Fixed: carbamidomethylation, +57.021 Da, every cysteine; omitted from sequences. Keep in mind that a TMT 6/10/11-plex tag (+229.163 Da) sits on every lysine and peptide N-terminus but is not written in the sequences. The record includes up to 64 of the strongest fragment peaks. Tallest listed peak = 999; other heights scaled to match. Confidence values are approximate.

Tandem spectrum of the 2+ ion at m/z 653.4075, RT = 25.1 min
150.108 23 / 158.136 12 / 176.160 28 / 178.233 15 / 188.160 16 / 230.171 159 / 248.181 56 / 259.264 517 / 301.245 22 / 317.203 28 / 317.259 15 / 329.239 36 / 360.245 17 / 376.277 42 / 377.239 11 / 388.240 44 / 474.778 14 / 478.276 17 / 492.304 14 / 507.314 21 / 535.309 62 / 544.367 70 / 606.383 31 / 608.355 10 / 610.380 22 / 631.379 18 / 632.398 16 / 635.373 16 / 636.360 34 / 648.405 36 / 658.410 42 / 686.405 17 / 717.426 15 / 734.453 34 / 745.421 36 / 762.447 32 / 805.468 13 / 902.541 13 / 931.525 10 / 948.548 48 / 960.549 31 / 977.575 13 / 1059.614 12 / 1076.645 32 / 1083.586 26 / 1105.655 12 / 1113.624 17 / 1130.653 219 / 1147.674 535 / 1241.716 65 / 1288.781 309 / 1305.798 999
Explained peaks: [(230.171, "cleaved tag"), (301.245, "a1"), (329.239, "b1"), (376.277, "y1"), (492.304, "b2"), (544.367, "y3"), (631.379, "b3-NH3"), (648.405, "b3"), (658.410, "y4"), (734.453, "a4"), (745.421, "b4-NH3"), (762.447, "b4"), (960.549, "y6-NH3"), (977.575, "y6")]
Candidate sequences: {"VYRNPAK": 0.90}
Mods: only the fixed ones | Chemical formula: C54[13C]8H102N14[15N]2O14 | Calculated mass: 1304.7971 Da | Share of listed intensity explained: 15% | Bond coverage: 5 of 6 | Taxon: Bacillus subtilis | Precursor neutral mass: 1304.800 Da | Order not shown by the fragments: P5-A6

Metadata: The sample derives from Bacillus subtilis PY79. Sample conditions: strain: PY79; material: mature spores; extract: high pH reversed-phase peptide fraction; fraction: 6. Proteins were cut into peptides with trypsin. The peptides were measured on Orbitrap Fusion.